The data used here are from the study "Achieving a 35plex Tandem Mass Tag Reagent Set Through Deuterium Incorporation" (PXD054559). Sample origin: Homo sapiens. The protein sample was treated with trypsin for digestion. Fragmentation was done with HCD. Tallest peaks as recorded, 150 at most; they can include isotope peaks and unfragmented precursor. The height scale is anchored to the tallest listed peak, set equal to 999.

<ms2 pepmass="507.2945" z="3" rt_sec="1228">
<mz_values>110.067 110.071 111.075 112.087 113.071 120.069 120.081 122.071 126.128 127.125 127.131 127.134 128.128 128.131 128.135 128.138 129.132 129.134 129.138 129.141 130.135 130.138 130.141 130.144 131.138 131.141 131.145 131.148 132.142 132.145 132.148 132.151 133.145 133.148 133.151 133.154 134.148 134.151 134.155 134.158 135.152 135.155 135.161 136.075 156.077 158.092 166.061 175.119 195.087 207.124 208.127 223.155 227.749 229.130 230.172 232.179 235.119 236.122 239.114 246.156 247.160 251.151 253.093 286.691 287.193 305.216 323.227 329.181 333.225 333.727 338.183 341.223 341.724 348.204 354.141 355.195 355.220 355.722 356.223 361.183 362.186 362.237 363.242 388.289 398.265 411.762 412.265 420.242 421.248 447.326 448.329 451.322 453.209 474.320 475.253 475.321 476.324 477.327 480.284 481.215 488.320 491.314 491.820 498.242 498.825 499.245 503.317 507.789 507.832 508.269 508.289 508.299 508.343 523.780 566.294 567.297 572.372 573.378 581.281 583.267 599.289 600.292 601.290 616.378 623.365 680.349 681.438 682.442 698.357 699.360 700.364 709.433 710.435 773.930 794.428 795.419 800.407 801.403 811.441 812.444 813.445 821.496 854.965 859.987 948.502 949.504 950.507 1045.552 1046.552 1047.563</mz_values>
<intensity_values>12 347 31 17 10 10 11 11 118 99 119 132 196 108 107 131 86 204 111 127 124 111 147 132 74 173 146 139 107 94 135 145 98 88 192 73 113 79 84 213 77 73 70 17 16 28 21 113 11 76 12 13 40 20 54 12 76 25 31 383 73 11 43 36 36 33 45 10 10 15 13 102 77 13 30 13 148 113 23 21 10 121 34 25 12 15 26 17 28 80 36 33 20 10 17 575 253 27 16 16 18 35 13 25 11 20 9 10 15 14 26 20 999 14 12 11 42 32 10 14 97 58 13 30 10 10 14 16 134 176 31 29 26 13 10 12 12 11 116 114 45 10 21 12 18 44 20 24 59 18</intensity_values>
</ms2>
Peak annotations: 175.12 y1 +R, 246.16 y2 +A, 361.18 y3 +D, 498.24 y4 +H, 599.29 y5 +T, 698.36 y6 +V, 811.44 y7 +L, 948.50 y8 +H, 1045.55 y9 +P, 362.24 b1 +(tmtpro)-G, 475.32 b2 +I, 572.37 b3 +P, 709.43 b4 +H, 355.22 b4²⁺, 411.76 b5²⁺ +L, 158.09 y1-NH3, 229.13 y2-NH3, 481.22 y4-NH3, 581.28 y5-H2O, 680.35 y6-H2O, 447.33 a2, 681.44 a4, 207.12 internal PH-CO, 223.16 internal HL-CO, 235.12 internal PH, 239.11 internal TH, 251.15 internal HL, 253.09 internal HD, 338.18 internal VTH, 348.20 internal IPH, 354.14 internal THD, 453.21 internal VTHD, 110.07 immonium H, 112.09 immonium R-NH3, 305.22 whole tag, 126.13 tag reporter, 127.13 tag reporter, 127.13 tag reporter, 127.13 tag reporter, 128.13 tag reporter, 128.13 tag reporter, 128.14 tag reporter, 128.14 tag reporter, 129.13 tag reporter, 129.13 tag reporter, 129.14 tag reporter, 129.14 tag reporter, 130.14 tag reporter, 130.14 tag reporter, 130.14 tag reporter, 130.14 tag reporter, 131.14 tag reporter, 131.14 tag reporter, 131.15 tag reporter, 131.15 tag reporter, 132.14 tag reporter, 132.15 tag reporter, 132.15 tag reporter, 132.15 tag reporter, 133.15 tag reporter, 133.15 tag reporter, 133.15 tag reporter, 133.15 tag reporter, 134.15 tag reporter, 134.15 tag reporter, 134.16 tag reporter, 134.16 tag reporter, 135.15 tag reporter, 135.16 tag reporter, 135.16 tag reporter, 111.08 immonium H iso1, 208.13 internal PH-CO iso1, 236.12 internal PH iso1, 247.16 y2 iso1, 355.72 b4²⁺ iso1, 356.22 b4²⁺ iso2, 362.19 y3 iso1, 363.24 b1 iso1, 448.33 a2 iso1, 476.32 b2 iso1, 477.33 b2 iso2, 573.38 b3 iso1, 600.29 y5 iso1, 601.29 y5 iso2, 710.44 b4 iso1, 812.44 y7 iso1, 813.45 y7 iso2
Peptide candidates: {"(tmtpro)-GIPHLVTHDAR": "99%"}
PTMs: a TMTpro tag on the N-terminus
Formula: C61[13C]7H111N19[15N]2O18
Error: +1.7 ppm
Matched intensity: 76%
Measured neutral mass: 1518.862 Da